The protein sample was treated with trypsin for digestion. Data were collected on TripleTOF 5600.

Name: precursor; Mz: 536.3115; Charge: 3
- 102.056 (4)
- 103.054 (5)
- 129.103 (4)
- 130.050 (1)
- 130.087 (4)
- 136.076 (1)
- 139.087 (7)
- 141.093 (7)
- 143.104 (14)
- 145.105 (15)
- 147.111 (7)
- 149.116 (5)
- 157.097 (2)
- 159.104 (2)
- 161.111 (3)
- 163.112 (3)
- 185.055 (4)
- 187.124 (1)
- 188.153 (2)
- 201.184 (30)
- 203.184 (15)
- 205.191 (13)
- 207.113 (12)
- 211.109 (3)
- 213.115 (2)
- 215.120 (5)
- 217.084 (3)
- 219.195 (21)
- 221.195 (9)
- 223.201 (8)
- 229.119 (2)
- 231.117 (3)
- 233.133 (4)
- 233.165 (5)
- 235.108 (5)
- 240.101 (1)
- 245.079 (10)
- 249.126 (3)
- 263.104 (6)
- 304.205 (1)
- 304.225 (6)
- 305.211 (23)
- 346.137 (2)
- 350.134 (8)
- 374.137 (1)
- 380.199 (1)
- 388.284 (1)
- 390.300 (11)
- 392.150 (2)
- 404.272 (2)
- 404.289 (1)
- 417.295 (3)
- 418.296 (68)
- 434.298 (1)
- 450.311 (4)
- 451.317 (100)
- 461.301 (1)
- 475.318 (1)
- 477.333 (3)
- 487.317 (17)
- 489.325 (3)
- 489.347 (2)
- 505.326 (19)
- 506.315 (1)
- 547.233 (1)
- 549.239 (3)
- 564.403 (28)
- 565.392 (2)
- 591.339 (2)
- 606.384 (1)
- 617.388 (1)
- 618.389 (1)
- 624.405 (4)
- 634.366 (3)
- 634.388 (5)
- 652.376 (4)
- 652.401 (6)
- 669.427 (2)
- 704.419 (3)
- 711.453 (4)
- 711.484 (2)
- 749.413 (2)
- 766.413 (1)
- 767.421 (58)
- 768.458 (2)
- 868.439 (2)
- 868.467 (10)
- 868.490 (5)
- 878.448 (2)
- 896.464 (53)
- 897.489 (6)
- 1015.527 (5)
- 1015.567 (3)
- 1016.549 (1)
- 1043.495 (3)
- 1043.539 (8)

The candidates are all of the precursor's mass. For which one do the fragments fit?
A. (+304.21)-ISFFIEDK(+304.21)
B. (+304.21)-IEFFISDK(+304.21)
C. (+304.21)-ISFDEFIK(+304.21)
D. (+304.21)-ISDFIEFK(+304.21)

(+304.21)-ISFDEFIK(+304.21), option C. Looking at matched b and y ions, we get 4 for A, 2 for B, 8 for C and 4 for D.

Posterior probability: 0.99
Explained peaks: 451.317: y1 | 564.403: y2 | 418.296: b1 | 505.326: b2 | 652.401: b3 | 767.421: b4 | 896.464: b5 | 1043.539: b6 | 434.298: y1-NH3 | 487.317: b2-H2O | 634.388: b3-H2O | 749.413: b4-H2O | 878.448: b5-H2O | 390.300: a1 | 477.333: a2 | 624.405: a3 | 868.467: a5 | 207.113: internal SF-CO | 235.108: internal SF | 245.079: internal DE | 263.104: internal FD | 350.134: internal SFD | 102.056: imm E | 305.211: cleaved tag